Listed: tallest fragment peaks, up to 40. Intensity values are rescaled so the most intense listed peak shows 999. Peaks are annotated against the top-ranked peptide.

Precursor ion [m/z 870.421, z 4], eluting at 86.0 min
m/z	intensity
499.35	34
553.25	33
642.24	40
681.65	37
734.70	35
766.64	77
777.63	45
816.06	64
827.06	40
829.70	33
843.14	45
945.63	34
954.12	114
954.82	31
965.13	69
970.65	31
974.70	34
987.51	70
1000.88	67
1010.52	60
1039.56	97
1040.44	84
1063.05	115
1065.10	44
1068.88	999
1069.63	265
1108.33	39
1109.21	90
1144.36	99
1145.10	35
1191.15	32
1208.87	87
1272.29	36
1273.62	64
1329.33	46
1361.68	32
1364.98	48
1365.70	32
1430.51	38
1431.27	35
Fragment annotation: none
Leading candidate: no peptide assigned

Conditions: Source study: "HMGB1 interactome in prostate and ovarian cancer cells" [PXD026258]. The sample was sourced from Homo sapiens. enzyme=trypsin. Fragmentation by CID; spectra measured on LTQ Orbitrap Velos. Fragment m/z values are accurate only to about 0.5.